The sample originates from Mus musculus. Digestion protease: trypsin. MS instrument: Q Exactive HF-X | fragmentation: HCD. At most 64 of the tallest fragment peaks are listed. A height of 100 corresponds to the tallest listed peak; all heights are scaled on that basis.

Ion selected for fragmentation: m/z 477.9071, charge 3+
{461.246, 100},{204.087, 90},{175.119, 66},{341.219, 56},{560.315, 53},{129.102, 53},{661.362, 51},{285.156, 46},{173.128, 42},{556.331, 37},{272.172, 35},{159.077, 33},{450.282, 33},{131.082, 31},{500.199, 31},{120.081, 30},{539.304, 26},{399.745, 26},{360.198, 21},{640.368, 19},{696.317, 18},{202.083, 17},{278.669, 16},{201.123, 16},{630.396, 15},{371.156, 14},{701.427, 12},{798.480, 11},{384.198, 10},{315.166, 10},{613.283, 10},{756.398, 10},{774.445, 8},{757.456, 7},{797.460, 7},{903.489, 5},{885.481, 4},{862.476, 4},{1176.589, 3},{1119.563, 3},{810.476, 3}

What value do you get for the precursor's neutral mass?
The m/z less the proton mass (1.00728), all multiplied by 3, is 1430.699 Da.

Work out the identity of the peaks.
y1: 175.119
y3: 360.198
y4: 461.246
y5: 560.315
y6: 661.362
y7: 774.445
y8: 903.489
y10: 1119.563
y11: 1176.589
b2: 159.077
y8-H2O: 885.481
a2: 131.082
int. VTN: 315.166
int. PGSE: 371.156
int. PGSEE: 500.199
int. PGSEEL: 613.283

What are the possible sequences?
ASPGSEELTVTNAR
Conf.: confident, 99%

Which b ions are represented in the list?
b2.